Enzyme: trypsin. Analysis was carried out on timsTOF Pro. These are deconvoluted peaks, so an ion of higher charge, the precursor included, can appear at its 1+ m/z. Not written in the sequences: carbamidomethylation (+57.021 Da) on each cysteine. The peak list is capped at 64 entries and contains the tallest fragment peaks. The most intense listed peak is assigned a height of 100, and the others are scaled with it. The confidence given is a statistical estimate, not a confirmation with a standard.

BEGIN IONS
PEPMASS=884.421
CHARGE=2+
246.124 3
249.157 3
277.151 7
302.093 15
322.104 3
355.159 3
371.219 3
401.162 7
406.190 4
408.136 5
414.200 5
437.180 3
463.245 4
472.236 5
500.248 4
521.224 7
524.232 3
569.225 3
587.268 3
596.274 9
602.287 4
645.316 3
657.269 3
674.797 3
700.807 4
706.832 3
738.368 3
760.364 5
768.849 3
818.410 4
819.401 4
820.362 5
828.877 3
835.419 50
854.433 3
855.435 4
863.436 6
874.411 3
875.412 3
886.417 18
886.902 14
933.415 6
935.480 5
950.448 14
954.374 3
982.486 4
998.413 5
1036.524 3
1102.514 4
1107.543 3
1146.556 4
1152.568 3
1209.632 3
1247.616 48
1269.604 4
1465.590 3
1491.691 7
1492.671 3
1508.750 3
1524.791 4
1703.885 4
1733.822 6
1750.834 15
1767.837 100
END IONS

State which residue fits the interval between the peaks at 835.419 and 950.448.
Here the gap is 115.029, a match for aspartate (D) with its residue mass of 115.027.

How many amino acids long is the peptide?
14 residues long.

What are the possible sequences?
LYEDPSIDPFQCRK - secure

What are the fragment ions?
463.245 [y3], 738.368 [y5], 835.419 [y6], 950.448 [y7], 1247.616 [y10], 1491.691 [y12], 277.151 [b2], 406.190 [b3], 521.224 [b4], 933.415 [b8], 818.410 [y6-17], 249.157 [a2], 875.412 [parent-18(2+)], 1767.837 [parent], 408.136 [YED internal]

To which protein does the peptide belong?
Alpha-1-antitrypsin 1-6 (Serpina1f, Q9DCQ7), residues 30 to 43.